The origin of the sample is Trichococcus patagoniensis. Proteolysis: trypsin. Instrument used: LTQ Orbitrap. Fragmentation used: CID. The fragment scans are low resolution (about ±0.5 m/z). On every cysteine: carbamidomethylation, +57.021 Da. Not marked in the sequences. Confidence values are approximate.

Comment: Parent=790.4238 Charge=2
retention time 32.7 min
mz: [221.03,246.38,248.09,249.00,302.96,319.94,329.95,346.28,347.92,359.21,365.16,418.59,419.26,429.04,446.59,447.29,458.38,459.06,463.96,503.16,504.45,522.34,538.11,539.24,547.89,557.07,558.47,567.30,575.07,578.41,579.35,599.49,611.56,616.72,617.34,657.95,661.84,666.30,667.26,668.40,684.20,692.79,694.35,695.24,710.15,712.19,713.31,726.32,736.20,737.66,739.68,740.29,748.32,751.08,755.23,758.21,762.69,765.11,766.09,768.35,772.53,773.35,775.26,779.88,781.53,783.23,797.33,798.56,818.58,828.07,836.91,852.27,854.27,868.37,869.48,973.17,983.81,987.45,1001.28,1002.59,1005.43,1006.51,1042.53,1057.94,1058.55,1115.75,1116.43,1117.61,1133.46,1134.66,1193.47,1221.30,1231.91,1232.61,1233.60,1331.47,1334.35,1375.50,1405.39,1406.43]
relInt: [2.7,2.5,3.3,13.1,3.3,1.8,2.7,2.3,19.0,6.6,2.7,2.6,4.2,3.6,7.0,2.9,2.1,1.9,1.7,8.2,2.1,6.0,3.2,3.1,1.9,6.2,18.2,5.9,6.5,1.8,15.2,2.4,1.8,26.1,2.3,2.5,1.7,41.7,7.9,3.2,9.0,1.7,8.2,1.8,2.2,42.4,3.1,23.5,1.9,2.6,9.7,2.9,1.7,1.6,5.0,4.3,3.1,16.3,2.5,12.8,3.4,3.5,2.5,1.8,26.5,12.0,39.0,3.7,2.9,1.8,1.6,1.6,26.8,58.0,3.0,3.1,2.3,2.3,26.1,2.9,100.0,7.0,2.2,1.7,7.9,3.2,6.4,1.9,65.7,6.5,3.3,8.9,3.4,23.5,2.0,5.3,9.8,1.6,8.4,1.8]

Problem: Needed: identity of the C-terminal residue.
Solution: The residue is arginine (R).

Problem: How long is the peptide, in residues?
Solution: It contains 14 residues.

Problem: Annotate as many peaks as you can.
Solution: 359.21 (y3) | 522.34 (y4) | 579.35 (y5) | 726.32 (y6) | 797.33 (y7) | 868.37 (y8) | 1005.43 (y9) | 503.16 (y9 2+) | 1133.46 (y10) | 567.30 (y10 2+) | 1232.61 (y11) | 616.72 (y11 2+) | 1331.47 (y12) | 666.30 (y12 2+) | 739.68 (y13 2+) | 249.00 (b2) | 347.92 (b3) | 447.29 (b4) | 575.07 (b5) | 712.19 (b6) | 783.23 (b7) | 854.27 (b8) | 1001.28 (b9) | 1058.55 (b10) | 1221.30 (b11) | 1334.35 (b12) | 1405.39 (b13) | 1116.43 (y10-NH3) | 329.95 (b3-H2O) | 429.04 (b4-H2O) | 557.07 (b5-H2O) | 694.35 (b6-H2O) | 765.11 (b7-H2O) | 221.03 (a2) | 684.20 (a6) | 755.23 (a7) | 1193.47 (a11) | 781.53 (p-H2O 2+) | 713.31 (b6 13C) | 869.48 (y8 13C) | 1006.51 (y9 13C) | 1117.61 (y10-NH3 13C) | 1233.60 (y11 13C) | 1406.43 (b13 13C)

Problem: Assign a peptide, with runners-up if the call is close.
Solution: TFVVQHAAFGYIAR [0.99]

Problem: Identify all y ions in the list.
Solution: y3, y4, y5, y6, y7, y8, y9, y10, y11, y12 and y13.

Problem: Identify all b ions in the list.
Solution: b2, b3, b4, b5, b6, b7, b8, b9, b10, b11, b12 and b13.